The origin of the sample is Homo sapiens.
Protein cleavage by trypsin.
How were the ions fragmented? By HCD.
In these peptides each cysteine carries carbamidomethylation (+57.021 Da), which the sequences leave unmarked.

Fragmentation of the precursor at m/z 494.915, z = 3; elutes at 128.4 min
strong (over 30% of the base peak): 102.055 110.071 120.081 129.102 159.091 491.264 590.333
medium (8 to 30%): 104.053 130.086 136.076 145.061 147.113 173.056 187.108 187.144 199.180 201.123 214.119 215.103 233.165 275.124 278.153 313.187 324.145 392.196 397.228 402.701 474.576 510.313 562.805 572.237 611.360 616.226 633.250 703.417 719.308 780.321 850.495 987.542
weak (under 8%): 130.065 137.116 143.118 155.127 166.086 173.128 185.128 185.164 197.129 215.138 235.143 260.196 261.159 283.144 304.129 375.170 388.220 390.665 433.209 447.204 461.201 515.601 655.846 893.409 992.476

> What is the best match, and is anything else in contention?
1. [Carbamyl]-EWHHFLVVNMK: 99%

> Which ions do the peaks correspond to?
imm(F) (120.08) | y5 (590.33) | imm(H) (110.07) | y1-H2O (129.10) | imm(W) (159.09) | y4 (491.26) | imm(E) (102.06) | y1 (147.11) | a1 (145.06) | b4 (633.25) | y3 (392.20) | WH internal (324.15) | y6 (703.42) | b1 (173.06) | y2 (278.15) | y1-NH3 (130.09) | y8 (987.54) | y9 2+ (562.81) | b5 (780.32) | VVN internal (313.19) | FL-CO internal (233.17) | imm(M) (104.05) | VN internal (214.12) | HH internal (275.12) | y3-NH3 (375.17) | b5 2+ (390.67) | b6 2+ (447.20) | b6 (893.41) | WHH internal (461.20) | b7 (992.48) | y10 2+ (655.85) | FL internal (261.16)